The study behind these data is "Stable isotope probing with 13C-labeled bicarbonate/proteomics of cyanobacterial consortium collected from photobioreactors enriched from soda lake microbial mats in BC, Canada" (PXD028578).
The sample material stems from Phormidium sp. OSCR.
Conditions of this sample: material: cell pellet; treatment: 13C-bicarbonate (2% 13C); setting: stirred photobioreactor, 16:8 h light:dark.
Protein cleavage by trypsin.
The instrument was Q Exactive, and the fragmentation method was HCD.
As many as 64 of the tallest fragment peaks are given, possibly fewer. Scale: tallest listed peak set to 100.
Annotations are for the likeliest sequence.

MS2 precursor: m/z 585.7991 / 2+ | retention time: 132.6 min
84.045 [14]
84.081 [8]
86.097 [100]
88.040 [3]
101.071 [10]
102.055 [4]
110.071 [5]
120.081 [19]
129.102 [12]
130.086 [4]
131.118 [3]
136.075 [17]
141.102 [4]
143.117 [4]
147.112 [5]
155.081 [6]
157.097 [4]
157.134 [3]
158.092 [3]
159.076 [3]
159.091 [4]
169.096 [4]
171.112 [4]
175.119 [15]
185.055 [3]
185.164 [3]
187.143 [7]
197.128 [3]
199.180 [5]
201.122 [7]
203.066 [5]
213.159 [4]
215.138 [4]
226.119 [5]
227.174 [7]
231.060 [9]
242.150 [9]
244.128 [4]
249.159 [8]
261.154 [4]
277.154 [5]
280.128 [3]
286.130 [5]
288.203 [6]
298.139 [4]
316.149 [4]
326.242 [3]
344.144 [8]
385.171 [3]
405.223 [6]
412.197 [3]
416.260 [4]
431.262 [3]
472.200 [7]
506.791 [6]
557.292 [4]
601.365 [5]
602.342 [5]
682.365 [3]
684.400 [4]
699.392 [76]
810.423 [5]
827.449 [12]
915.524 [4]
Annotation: 84.045 immonium Q-NH3; 86.097 immonium L/I; 88.040 a1; 101.071 immonium Q; 158.092 y1-NH3; 159.091 immonium W; 175.119 y1; 203.066 a2; 226.119 QP internal; 231.060 b2; 242.150 IQ internal; 288.203 y2; 316.149 a3; 344.144 b3; 412.197 QPW internal; 416.260 y3; 472.200 b4; 602.342 y4; 682.365 y5-NH3; 699.392 y5; 810.423 y6-NH3; 827.449 y6
Sequence: N(deam)DIQPWQLR
Estimated probability: 98%
PTMs: deamidation on N1
Monoisotopic mass: 1169.5829 Da
Explained intensity: 59%
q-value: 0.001